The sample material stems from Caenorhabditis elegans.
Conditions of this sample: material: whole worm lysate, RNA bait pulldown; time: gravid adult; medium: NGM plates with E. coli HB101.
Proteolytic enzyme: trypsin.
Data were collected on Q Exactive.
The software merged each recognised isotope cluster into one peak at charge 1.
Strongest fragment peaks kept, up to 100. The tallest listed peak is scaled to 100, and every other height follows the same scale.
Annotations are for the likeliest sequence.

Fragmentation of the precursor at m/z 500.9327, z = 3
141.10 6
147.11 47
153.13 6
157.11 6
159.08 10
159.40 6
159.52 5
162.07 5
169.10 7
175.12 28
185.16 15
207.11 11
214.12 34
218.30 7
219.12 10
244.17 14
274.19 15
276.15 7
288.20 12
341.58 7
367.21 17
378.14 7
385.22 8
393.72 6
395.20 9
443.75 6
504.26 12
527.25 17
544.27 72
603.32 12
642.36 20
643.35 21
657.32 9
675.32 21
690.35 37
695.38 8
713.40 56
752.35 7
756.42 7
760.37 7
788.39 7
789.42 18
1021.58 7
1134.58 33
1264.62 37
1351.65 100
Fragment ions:
147.11,y1 +K
385.22,y3 +HT
642.36,y6 +TGV
713.40,y7 +A
544.27,b5
675.32,b6 +M
788.39,b7 +I
367.21,y3-H2O
695.38,y7-H2O
527.25,b5-NH3
395.20,internal TGVH
Peptide call: KSDNVMIATGVHTK
Assignment confidence: very likely
PTMs: none
Calculated monoisotopic mass: 1499.7766 Da
Precursor error: -0.2 ppm
Bond coverage: 6 of 13
Protein's organism: Caenorhabditis elegans
Precursor neutral mass: 1499.776 Da